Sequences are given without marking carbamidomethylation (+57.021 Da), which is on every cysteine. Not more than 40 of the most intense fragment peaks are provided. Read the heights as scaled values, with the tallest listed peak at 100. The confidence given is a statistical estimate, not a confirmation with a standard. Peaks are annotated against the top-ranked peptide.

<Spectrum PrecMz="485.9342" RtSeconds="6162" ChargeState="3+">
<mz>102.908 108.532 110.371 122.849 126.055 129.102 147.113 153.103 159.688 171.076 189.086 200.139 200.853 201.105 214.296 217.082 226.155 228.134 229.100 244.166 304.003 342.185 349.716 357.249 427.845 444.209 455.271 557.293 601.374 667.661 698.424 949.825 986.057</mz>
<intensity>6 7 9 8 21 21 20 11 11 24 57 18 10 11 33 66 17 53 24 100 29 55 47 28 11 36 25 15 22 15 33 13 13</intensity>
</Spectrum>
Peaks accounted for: 147.11: y(1) +K, 244.17: y(2) +P, 357.25: y(3) +L, 601.37: y(5) +ML, 698.42: y(6) +P, 349.72: y(6) 2+, 217.08: b(2) +SE, 444.21: b(4) +LN, 557.29: b(5) +I, 129.10: y(1)-H2O, 226.16: y(2)-H2O, 189.09: a(2), 200.14: internal-LN-CO, 201.11: internal-PM-CO, 228.13: internal-LN, 229.10: internal-PM, 342.19: internal-PML, 455.27: internal-PMLL
Call: SELNISNPMLLPK
Match confidence: 0.99
Lower-ranked matches: none in contention
Molecular formula: C64H110N16O20S
Precursor error: +0.3 ppm
Explained intensity: 75%
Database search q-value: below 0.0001
Protein's organism: Helicobacter cinaedi
Neutral mass: 1454.781 Da
Order taken from the database: S1-E2, L3-N4, S6-N7, M9-L10

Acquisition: Sample source (organism): Helicobacter cinaedi CCUG 18818 = ATCC BAA-847. Experimental condition: strain: ATCC BAA-847. Proteolysis: trypsin. MS/MS acquired on Q Exactive HF.